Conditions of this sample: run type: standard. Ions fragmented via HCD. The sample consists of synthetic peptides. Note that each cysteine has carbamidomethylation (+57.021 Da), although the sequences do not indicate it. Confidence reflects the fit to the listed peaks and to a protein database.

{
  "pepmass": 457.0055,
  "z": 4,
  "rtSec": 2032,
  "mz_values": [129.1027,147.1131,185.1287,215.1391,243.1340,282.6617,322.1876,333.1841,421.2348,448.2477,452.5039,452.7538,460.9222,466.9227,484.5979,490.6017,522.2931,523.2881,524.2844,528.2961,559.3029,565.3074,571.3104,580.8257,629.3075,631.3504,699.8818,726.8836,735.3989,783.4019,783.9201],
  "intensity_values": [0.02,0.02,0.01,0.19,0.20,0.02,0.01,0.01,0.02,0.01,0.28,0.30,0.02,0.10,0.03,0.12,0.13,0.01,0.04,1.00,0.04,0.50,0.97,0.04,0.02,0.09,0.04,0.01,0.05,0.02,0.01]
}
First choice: IEIAHTLCLTERQIK (confidence 99%)
PTMs: only the fixed ones | Molecular formula: C79H137N23O24S | Monoisotopic mass: 1823.9928 Da | Explained intensity: 82%
Assignments: 147.1131: y1, 524.2844: y8++, 580.8257: y9++, 631.3504: y10++, 421.2348: y10+++, 699.8818: y11++, 466.9227: y11+++, 735.3989: y12++, 490.6017: y12+++, 528.2961: y13+++, 571.3104: y14+++, 243.1340: b2, 282.6617: b5++, 333.1841: b6++, 783.4019: b13++, 129.1027: y1-H2O, 726.8836: y12-NH3++, 215.1391: a2, 452.5039: parent-H2O++++, 452.7538: parent-NH3++++, 185.1287: int IA, 322.1876: int IAH